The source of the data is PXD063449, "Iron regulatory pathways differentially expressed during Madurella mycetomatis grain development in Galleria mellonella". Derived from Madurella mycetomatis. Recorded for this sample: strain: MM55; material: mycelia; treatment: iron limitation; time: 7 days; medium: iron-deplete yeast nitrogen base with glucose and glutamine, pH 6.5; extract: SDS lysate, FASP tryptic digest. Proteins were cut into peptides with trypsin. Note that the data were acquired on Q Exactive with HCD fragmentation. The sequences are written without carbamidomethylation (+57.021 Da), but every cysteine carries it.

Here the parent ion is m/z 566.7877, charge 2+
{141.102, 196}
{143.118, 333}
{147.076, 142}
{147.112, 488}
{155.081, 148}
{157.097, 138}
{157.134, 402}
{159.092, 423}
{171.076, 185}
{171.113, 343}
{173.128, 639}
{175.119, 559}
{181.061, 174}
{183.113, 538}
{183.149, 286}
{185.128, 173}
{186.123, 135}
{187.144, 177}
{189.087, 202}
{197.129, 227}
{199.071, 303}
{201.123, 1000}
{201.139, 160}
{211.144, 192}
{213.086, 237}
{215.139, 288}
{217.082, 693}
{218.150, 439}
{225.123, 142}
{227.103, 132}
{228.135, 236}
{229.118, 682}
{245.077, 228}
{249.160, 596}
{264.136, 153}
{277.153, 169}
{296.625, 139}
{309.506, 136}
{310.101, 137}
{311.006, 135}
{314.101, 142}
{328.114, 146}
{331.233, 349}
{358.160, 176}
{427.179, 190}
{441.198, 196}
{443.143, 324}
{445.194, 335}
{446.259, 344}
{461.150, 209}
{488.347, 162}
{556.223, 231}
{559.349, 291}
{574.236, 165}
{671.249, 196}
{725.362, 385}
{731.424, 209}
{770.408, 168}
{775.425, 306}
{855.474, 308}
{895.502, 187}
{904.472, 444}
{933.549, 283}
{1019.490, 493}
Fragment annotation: y1 +K (147.112), y2 +A (218.150), y3 +L (331.233), y4 +D (446.259), y5 +L (559.349), y7 +SE (775.425), y8 +E (904.472), y9 +D (1019.490), b2 +ID (229.118), b3 +E (358.160), b4 +S (445.194), b5 +E (574.236), b4-H2O (427.179), b5-H2O (556.223), a2 (201.123), int. DESE (461.150)
Best hit: IDESELDLAK [secure]
Chemical formula: C48H81N11O20
Theoretical neutral mass: 1131.5659 Da
Mass error: -4.5 ppm
Matched intensity: 33%
Organism: Madurella mycetomatis
Observed mass: 1131.561 Da
Residues the ladder does not order: none